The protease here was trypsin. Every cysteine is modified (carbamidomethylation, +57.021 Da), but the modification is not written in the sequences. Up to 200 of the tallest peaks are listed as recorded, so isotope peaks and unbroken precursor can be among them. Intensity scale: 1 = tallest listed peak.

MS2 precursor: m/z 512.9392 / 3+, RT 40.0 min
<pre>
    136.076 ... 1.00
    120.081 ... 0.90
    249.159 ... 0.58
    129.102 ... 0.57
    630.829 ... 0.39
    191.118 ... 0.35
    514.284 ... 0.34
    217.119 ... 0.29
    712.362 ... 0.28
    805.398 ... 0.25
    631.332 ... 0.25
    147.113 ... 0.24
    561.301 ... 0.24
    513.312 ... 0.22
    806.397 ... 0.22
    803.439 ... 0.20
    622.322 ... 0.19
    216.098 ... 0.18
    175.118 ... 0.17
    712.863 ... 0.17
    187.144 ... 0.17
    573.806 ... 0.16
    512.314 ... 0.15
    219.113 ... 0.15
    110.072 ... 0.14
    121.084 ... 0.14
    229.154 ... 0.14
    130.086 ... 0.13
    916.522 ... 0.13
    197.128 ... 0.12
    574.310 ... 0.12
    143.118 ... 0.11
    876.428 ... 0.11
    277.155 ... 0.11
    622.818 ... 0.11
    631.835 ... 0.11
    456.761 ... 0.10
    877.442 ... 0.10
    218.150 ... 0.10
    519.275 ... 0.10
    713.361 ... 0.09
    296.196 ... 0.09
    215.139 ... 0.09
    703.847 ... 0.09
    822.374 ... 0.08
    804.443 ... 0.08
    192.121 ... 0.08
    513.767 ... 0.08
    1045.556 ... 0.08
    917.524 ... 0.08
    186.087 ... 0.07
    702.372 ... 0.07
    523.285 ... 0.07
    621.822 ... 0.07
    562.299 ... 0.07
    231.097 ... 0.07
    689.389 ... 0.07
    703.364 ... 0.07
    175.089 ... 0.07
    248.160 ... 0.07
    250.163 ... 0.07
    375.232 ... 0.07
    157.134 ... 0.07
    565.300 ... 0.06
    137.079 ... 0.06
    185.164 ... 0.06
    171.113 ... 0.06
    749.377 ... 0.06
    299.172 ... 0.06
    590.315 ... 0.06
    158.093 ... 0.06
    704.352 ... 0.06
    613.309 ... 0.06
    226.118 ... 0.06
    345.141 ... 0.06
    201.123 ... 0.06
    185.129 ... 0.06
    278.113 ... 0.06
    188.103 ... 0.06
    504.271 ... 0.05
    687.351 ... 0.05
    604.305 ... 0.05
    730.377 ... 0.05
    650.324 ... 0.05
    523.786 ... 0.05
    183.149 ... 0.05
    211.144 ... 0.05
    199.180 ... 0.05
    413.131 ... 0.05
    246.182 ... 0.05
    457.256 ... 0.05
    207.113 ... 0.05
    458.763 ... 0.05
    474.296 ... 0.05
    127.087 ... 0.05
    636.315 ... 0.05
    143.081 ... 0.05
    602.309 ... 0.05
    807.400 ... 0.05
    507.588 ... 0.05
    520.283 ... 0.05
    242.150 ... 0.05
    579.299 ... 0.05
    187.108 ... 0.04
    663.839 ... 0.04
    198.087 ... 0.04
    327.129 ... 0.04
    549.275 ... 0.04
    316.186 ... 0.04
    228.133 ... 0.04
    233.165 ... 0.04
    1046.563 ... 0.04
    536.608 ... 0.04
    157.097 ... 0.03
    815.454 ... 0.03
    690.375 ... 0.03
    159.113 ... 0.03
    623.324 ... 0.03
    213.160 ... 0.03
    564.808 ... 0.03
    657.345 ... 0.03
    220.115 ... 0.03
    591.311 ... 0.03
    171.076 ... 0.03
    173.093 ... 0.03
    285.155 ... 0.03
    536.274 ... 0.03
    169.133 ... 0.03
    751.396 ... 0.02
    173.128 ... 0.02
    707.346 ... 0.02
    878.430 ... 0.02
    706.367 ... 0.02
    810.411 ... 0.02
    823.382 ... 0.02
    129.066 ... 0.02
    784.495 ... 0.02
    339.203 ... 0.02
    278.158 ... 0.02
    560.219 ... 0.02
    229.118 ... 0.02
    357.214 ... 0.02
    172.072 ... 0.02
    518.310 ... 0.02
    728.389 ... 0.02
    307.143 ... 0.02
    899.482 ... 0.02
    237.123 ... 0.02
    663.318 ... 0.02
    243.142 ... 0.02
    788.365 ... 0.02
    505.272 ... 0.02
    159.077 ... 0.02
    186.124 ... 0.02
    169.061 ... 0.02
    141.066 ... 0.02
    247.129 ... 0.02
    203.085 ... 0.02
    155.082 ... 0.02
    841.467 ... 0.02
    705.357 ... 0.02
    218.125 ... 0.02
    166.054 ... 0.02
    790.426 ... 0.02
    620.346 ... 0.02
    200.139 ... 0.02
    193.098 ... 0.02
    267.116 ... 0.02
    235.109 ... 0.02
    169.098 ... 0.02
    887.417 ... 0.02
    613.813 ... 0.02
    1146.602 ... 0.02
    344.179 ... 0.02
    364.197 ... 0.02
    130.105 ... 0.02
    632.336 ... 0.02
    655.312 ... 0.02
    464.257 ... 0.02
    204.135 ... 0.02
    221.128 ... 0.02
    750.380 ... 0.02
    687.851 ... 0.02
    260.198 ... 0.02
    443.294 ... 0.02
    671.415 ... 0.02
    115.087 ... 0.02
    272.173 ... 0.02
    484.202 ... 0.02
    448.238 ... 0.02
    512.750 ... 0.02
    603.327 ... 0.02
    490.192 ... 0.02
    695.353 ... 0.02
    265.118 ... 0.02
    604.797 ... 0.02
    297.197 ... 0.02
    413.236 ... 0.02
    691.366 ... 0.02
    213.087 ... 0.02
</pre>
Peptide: LYNTEINKGESIR
ID confidence: confident
Monoisotopic mass: 1535.7944 Da
Mass error: +0.9 ppm
Share of listed intensity explained: 37%
Measured neutral mass: 1535.796 Da
Order taken from the database: S11-I12
Assignments: 136.076 imm Y; 137.079 imm Y iso1; 158.093 y1-NH3; 175.118 y1; 249.159 a2; 250.163 a2 iso1; 277.155 b2; 278.158 b2 iso1; 327.129 internal NTE-H2O; 344.179 internal TEI; 345.141 internal NTE; 375.232 y3; 458.763 y8(2+); 504.271 y4; 505.272 y4 iso1; 523.285 y9(2+); 523.786 y9(2+) iso1; 561.301 y5; 562.299 y5 iso1; 564.808 y10-H2O(2+); 565.300 y10-NH3(2+); 573.806 y10(2+); 574.310 y10(2+) iso1; 621.822 y11-H2O(2+); 622.322 y11-NH3(2+); 622.818 y11-NH3(2+) iso1; 623.324 y11-NH3(2+) iso2; 630.829 y11(2+); 631.332 y11(2+) iso1; 631.835 y11(2+) iso2; 632.336 y11(2+) iso3; 689.389 y6; 703.364 y12-H2O(2+); 703.847 y12-NH3(2+); 704.352 y12-NH3(2+) iso1; 712.362 y12(2+); 712.863 y12(2+) iso1; 713.361 y12(2+) iso2; 803.439 y7; 804.443 y7 iso1; 899.482 y8-NH3; 916.522 y8; 917.524 y8 iso1; 1045.556 y9; 1046.563 y9 iso1; 1146.602 y10